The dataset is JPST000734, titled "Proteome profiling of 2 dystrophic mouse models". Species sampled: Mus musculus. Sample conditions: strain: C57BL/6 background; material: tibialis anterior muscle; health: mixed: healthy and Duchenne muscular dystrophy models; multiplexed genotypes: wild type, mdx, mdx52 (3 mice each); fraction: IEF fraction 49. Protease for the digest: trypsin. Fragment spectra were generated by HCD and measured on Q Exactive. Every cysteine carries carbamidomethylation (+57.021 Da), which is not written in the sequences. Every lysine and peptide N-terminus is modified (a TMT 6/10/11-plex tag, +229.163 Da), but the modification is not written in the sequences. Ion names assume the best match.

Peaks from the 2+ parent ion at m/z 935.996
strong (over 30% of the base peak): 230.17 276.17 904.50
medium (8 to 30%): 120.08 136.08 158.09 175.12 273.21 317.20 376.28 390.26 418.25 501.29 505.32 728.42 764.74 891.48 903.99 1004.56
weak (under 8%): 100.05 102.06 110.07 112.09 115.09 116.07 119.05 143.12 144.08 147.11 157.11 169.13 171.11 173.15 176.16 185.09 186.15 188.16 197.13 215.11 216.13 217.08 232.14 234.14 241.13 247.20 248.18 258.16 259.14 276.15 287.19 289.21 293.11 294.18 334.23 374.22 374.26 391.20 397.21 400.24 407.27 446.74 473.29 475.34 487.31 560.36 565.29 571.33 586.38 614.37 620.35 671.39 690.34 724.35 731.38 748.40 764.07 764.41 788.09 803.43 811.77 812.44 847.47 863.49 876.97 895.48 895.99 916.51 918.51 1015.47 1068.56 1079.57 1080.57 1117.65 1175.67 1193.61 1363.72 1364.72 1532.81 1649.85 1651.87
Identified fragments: 276.17 = y2 | 230.17 = whole tag | 904.50 = precursor-CH4SO²⁺ 13C | 136.08 = imm Y | 175.12 = y1 | 903.99 = precursor-CH4SO²⁺ | 317.20 = b1 | 728.42 = b5-CH4SO | 891.48 = b6-CH4SO | 501.29 = b3-CH4SO | 158.09 = y1-NH3 | 1004.56 = b7-CH4SO | 418.25 = b2 | 390.26 = a2 | 259.14 = y2-NH3 | 289.21 = a1 | 391.20 = y3 | 614.37 = b4-CH4SO | 916.51 = y8 | 565.29 = b3 | 803.43 = y7 | 690.34 = y6 | 1193.61 = y10 | 112.09 = imm R-NH3 | 1117.65 = b8-CH4SO | 157.11 = y1-H2O | 258.16 = y2-H2O | 102.06 = imm E | 400.24 = b2-H2O | 1079.57 = y9 | 1068.56 = b7
Rank 1: STM(+15.99)INYLLGLEDTR (prob. 0.99)
Formula: C78[13C]4H136N19[15N]O27S
Protein match: Sarcalumenin (Srl, Q7TQ48)
Protein's organism: Mus musculus
Observed mass: 1869.977 Da